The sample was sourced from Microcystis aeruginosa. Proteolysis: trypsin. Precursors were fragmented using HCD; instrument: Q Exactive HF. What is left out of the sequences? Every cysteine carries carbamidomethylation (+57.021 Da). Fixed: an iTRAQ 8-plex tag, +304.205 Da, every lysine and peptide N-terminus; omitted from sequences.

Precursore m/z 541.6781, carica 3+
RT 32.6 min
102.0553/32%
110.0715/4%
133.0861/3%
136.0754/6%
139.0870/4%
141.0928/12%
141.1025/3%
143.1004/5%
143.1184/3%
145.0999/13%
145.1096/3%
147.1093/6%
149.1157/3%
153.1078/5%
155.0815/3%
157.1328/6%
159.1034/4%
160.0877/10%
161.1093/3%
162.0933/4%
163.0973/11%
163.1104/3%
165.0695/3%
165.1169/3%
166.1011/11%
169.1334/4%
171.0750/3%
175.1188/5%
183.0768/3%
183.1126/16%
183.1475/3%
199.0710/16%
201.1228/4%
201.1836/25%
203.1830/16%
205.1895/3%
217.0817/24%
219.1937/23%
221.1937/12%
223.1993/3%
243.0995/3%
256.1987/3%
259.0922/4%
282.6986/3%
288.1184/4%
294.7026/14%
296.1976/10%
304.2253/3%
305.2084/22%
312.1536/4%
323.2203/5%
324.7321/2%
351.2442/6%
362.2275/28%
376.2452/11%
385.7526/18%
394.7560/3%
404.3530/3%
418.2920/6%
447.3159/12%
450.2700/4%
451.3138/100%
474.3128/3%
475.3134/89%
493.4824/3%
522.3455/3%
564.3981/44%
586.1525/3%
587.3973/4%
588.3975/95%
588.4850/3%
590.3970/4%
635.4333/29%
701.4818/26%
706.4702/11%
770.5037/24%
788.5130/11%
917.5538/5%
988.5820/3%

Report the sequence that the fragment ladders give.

The precursor ion (m/z 541.6781, charge 3+) has a neutral mass of 1622.012 Da.

y series, read from the C-terminus, beginning at water plus a proton (19.018):
y1 451.3138: +432.2960 = K(+304.21)
y2 564.3981: +113.0843 = L/I
y3 635.4333: +71.0352 = A
y4 706.4702: +71.0369 = A
Mass difference, last y ion to MH+: 916.55 = an unresolved gap

b ladder, read from the N-terminal end, beginning with a proton (1.007):
b1 362.2275: +361.2202 = G with the terminal +304.21
b2 475.3134: +113.0859 = L/I
b3 588.3975: +113.0841 = L/I
b4 701.4818: +113.0843 = L/I
b5 788.5130: +87.0312 = S
b6 917.5538: +129.0408 = E
b7 988.5820: +71.0282 = A
MH+ - H2O - last b ion: 616.43 = an unresolved gap

The match is the peptide GILLSEAALK. Its calculated mass is 1622.023 Da. The masses do not tell L from I, so that choice is not read from the ladders.

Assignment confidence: 0.99
Fragment ions:
| m/z | ion |
|---|---|
| 102.06 | imm. E |
| 183.11 | int LS-H2O |
| 199.07 | int SE-H2O |
| 201.12 | int LS |
| 217.08 | int SE |
| 282.70 | y2^2 |
| 288.12 | int SEA |
| 305.21 | intact tag |
| 362.23 | b1 |
| 447.32 | a2 |
| 451.31 | y1 |
| 475.31 | b2 |
| 564.40 | y2 |
| 588.40 | b3 |
| 635.43 | y3 |
| 701.48 | b4 |
| 706.47 | y4 |
| 770.50 | b5-H2O |
| 788.51 | b5 |
| 917.55 | b6 |
| 988.58 | b7 |